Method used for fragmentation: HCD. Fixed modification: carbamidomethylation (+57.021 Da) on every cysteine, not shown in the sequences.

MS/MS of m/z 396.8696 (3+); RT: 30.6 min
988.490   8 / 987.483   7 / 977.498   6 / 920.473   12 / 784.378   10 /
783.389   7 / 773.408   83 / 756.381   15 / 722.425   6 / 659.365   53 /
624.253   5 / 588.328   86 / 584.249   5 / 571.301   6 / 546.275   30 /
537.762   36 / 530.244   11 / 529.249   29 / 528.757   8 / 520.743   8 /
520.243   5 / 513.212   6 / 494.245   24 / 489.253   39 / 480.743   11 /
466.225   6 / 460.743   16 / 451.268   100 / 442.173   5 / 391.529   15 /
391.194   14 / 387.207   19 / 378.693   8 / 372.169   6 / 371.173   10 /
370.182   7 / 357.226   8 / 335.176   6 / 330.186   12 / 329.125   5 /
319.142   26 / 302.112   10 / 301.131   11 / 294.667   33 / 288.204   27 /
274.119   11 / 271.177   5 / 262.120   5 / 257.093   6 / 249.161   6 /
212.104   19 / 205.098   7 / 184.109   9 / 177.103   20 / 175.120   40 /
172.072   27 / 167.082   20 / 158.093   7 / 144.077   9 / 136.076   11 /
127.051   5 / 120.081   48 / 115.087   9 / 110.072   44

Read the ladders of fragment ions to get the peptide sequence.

Given a precursor m/z of 396.8696 and a charge of 3+, the neutral mass equals 1187.587 Da.

y series, C-terminal end first, starting from the mass of water plus a proton (19.018):
y1 175.120: +156.102 = R
y2 288.204: +113.084 = L/I
y3 451.268: +163.064 = Y
y4 588.328: +137.060 = H
y5 659.365: +71.037 = A
y6 773.408: +114.043 = N
y7 920.473: +147.065 = F
y8 977.498: +57.025 = G
Step from the last y ion to MH+: 211.10 = a gap consistent with N + P

Result: <211.10>GFNAHYLR, incomplete where a mass is shown. L = Leu or Ile.

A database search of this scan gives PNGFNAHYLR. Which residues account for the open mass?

211.10 Da is PN, whose residues add up to 211.096.
The peptide's calculated mass is 1187.584 Da.

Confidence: high
Matched peaks: 451.27 [y3]; 588.33 [y4]; 773.41 [y6]; 659.37 [y5]; 120.08 [immonium F]; 110.07 [immonium H]; 175.12 [y1]; 489.25 [y8++]; 537.76 [y9-NH3++]; 294.67 [y4++]; 546.28 [y9++]; 288.20 [y2]; 172.07 [int NG]; 319.14 [int NGF]; 177.10 [int GF-CO]; 212.10 [b2]; 387.21 [y6++]; 460.74 [y7++]; 391.53 [precursor-NH3+++ isotope]; 756.38 [y6-NH3]; 391.19 [precursor-NH3+++]; 330.19 [y5++]; 920.47 [y7]; 136.08 [immonium Y]; 480.74 [y8-NH3++]; 301.13 [int HY]; 184.11 [a2]; 144.08 [int NG-CO]; 378.69 [y6-NH3++]; 205.10 [int GF]; 158.09 [y1-NH3]; 571.30 [y4-NH3]; 372.17 [int AHY]; 513.21 [b5-NH3]; 977.50 [y8]; 262.12 [int FN]; 584.25 [b6-NH3]; 271.18 [y2-NH3]